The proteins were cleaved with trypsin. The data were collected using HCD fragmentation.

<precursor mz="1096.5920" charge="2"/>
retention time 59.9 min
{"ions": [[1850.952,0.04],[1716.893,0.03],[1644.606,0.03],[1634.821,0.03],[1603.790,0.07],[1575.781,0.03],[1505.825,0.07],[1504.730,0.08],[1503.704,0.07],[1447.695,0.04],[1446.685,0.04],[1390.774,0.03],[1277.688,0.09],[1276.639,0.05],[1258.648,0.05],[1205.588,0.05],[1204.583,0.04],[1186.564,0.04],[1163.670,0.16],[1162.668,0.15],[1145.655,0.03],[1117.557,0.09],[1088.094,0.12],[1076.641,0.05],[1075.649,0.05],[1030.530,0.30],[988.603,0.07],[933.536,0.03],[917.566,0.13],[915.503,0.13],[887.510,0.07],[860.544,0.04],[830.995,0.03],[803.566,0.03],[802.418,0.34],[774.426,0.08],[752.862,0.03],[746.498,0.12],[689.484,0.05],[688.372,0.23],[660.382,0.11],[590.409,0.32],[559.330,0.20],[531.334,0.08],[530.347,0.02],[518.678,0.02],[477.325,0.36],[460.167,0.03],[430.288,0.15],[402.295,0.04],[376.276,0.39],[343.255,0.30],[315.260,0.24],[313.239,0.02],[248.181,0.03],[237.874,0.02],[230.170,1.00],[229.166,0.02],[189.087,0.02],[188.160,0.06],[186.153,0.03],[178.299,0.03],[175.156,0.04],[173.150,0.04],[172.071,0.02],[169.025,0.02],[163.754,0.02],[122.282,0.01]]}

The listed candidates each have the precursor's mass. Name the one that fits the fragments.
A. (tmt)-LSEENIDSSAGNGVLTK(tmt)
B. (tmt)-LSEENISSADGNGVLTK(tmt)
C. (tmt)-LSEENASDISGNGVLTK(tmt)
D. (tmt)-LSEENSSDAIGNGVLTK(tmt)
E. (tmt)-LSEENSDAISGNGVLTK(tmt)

Option: A; peptide: (tmt)-LSEENIDSSAGNGVLTK(tmt).

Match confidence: confident
Peak annotations: GN internal at 172.071 | cleaved tag at 230.170 | a(1)+ at 315.260 | b(1)+ at 343.255 | y(1)+ at 376.276 | a(2)+ at 402.295 | b(2)+ at 430.288 | SEEN internal at 460.167 | y(2)+ at 477.325 | a(3)+ at 531.334 | b(3)+ at 559.330 | y(3)+ at 590.409 | a(4)+ at 660.382 | b(4)+ at 688.372 | y(4)+ at 689.484 | y(5)+ at 746.498 | a(5)+ at 774.426 | b(5)+ at 802.418 | y(6)+ at 860.544 | a(6)+ at 887.510 | b(6)+ at 915.503 | y(7)+ at 917.566 | y(8)+ at 988.603 | b(7)+ at 1030.530 | prec-NH3++ at 1088.094 | b(8)+ at 1117.557 | y(10)+ at 1162.668 | y(10)+ isotope at 1163.670 | b(9)+ at 1204.583 | b(9)+ isotope at 1205.588 | y(11)+ at 1277.688 | y(12)+ at 1390.774 | b(12)+ at 1446.685 | b(12)+ isotope at 1447.695 | b(13)+ at 1503.704